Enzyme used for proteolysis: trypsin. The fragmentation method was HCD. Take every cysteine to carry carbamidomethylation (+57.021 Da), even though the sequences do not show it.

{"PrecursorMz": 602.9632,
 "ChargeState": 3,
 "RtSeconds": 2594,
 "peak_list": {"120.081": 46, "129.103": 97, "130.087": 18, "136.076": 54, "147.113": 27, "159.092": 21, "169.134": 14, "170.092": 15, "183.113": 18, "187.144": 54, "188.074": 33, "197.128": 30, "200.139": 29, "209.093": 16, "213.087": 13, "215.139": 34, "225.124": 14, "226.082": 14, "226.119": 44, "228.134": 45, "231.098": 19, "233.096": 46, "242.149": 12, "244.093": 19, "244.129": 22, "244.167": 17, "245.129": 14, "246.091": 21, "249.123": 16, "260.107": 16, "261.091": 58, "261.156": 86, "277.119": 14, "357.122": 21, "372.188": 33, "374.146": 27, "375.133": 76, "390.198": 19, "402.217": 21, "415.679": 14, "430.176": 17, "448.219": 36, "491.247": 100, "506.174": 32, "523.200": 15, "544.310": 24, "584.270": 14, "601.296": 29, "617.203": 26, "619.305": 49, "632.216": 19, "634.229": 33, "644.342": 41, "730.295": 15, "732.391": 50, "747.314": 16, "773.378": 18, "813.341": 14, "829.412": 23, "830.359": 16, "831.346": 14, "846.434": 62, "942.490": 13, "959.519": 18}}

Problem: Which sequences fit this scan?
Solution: MENMQLTLNLQTENK
Estimated confidence: almost certain
Close rivals: none

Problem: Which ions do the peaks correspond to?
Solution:
y1-H2O+: 129.103
y1-NH3+: 130.087
y1+: 147.113
LT-CO internal: 187.144
LT-H2O internal: 197.128
LN-CO internal: 200.139
TE-H2O internal: 213.087
LT internal: 215.139
EN-H2O internal: 226.082
LN internal: 228.134
TE internal: 231.098
a2+: 233.096
QL internal: 242.149
EN internal: 244.093
y2-NH3+: 244.129
NM internal: 246.091
MQ internal: 260.107
b2+: 261.091
y2+: 261.156
b3-H2O+: 357.122
y3-H2O+: 372.188
NMQ internal: 374.146
b3+: 375.133
y3+: 390.198
y4+: 491.247
b4+: 506.174
y5-H2O+: 601.296
b5-NH3+: 617.203
y5+: 619.305
b5+: 634.229
b6-NH3+: 730.295
y6+: 732.391
b6+: 747.314
y7-NH3+: 829.412
b7-H2O+: 830.359
b7-NH3+: 831.346
y7+: 846.434
y8-NH3+: 942.490
y8+: 959.519

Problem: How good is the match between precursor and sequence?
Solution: Calculated m/z 602.9623 implies an error of +1.4 ppm.

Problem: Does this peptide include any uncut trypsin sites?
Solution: No missed sites.